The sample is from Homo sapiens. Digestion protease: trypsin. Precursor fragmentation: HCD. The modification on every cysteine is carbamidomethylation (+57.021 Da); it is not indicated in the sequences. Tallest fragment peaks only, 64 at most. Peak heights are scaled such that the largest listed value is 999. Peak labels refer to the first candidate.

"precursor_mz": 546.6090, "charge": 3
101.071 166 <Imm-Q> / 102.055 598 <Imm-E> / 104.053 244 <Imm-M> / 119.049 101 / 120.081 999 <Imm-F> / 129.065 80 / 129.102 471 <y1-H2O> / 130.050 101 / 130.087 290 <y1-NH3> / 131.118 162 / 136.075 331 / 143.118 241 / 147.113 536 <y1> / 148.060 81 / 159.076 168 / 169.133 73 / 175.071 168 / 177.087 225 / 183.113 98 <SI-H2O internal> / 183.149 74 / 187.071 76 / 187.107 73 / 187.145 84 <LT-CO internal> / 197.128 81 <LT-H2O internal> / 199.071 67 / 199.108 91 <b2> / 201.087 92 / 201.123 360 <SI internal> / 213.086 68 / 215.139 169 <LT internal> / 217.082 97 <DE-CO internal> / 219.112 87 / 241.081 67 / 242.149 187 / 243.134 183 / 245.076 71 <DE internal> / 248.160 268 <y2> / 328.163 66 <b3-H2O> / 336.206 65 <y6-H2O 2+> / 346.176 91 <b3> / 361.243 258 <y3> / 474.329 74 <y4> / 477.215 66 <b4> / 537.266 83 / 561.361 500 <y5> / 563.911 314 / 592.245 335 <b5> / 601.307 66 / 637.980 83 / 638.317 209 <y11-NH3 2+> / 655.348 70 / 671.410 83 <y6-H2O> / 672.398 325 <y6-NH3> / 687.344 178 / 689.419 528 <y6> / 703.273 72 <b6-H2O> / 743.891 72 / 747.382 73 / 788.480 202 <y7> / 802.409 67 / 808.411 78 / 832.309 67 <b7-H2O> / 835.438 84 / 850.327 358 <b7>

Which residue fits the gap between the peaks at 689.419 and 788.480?
That is a gap of 99.061, so it matches valine (V) (residue mass 99.068).

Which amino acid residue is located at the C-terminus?
Lysine (K)

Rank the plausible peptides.
PTFMDEEVQSILTK, 0.99

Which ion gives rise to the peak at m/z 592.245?
The peak at m/z 592.245 belongs to b5, i.e. the first 5 residues (PTFMD), charge 1+.

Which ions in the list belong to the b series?
b2, b3, b4, b5 and b7.